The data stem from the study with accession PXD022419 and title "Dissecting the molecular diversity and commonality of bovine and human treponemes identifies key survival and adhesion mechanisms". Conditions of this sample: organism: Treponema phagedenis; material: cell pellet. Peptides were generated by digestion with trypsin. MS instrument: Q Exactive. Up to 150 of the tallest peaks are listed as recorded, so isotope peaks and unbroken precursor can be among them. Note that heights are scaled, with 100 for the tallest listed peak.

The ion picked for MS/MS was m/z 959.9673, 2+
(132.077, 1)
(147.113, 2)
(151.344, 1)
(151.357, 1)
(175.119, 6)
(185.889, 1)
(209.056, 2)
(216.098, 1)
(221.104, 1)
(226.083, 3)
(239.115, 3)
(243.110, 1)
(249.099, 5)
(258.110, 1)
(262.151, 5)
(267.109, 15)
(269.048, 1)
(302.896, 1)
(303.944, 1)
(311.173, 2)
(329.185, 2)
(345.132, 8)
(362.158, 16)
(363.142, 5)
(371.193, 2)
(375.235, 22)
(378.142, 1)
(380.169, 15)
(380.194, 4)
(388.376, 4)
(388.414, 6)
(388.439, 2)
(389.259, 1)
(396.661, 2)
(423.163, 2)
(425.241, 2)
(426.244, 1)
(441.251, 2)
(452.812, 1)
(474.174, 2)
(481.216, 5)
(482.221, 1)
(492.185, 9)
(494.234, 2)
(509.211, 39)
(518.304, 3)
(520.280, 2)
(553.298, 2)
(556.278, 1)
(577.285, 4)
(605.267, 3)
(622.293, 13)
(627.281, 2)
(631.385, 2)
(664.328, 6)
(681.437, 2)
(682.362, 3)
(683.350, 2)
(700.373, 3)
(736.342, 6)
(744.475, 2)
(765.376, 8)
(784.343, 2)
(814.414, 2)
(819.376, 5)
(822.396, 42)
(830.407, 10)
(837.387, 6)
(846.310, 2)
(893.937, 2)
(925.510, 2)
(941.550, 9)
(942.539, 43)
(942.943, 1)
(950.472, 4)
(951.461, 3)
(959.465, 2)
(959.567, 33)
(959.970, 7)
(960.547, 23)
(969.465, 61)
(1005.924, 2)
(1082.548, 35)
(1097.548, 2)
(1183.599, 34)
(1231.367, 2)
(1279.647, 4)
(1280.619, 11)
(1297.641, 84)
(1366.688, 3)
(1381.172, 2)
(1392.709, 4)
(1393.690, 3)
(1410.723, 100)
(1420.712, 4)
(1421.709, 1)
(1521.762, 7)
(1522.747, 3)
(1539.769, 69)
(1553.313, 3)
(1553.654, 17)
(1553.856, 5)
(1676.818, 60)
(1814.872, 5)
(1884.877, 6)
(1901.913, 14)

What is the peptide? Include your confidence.
NQHEINTLFGTSSDISR (prob. 0.99)

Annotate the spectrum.
175.119: y1 | 216.098: internal NT | 226.083: b2-NH3 | 239.115: internal HE-CO | 243.110: b2 | 249.099: internal HE-H2O | 262.151: y2 | 267.109: internal HE | 311.173: internal INT-H2O | 329.185: internal INT | 362.158: b3-H2O | 363.142: b3-NH3 | 375.235: y3 | 380.169: b3 | 380.194: internal HEI | 481.216: a4 | 482.221: a4+i | 492.185: b4-NH3 | 494.234: internal HEIN | 509.211: b4 | 605.267: b5-NH3 | 622.293: b5 | 664.328: y6 | 736.342: b6 | 765.376: y7 | 819.376: b7-H2O | 822.396: y8 | 830.407: y15-NH3²⁺ | 837.387: b7 | 893.937: y16-H2O²⁺ | 950.472: b8 | 951.461: prec-NH3²⁺ | 959.970: prec²⁺ | 969.465: y9 | 1082.548: y10 | 1097.548: b9 | 1183.599: y11 | 1280.619: y12-NH3 | 1297.641: y12 | 1392.709: y13-H2O | 1393.690: y13-NH3 | 1410.723: y13 | 1521.762: y14-H2O | 1539.769: y14 | 1676.818: y15